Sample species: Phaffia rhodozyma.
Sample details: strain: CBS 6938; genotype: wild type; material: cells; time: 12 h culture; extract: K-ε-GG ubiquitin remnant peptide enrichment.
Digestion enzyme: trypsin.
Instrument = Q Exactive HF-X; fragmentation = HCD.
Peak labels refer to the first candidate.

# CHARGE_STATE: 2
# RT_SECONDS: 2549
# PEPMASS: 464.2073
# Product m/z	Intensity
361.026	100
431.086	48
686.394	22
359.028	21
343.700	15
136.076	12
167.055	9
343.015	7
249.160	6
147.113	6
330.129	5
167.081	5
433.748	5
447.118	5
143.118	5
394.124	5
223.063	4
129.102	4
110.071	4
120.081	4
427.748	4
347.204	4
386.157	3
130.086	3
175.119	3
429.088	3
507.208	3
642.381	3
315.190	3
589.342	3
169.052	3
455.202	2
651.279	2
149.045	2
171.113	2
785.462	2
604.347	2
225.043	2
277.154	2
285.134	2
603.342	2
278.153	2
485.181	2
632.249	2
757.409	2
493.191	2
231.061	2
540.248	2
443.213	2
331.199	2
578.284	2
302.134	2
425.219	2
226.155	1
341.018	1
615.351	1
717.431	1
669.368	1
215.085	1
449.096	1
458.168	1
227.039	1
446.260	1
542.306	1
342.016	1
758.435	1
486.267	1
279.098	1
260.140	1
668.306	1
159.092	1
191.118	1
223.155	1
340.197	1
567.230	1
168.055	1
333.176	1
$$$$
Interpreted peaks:
* 147.113 = y1
* 278.153 = y2
* 425.219 = y3
* 540.248 = y4
* 668.306 = y5
* 129.102 = y1-H2O
* 130.086 = y1-NH3
* 260.140 = y2-H2O
* 651.279 = y5-NH3
* 485.181 = b4-H2O
* 632.249 = b5-H2O
* 455.202 = precursor-H2O^2
* 120.081 = imm(F)
Top hit: QMQDFMK
Conf.: highly likely
Calculated mass: 926.3990 Da | Error: +1.1 ppm | Matched intensity: 8% | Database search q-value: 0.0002 | Protein: Mitochondrial import inner membrane translocase subunit (A0A0F7SXV2) | Residues: 22-28 | Measured neutral mass: 926.400 Da | Order taken from the database: Q1-M2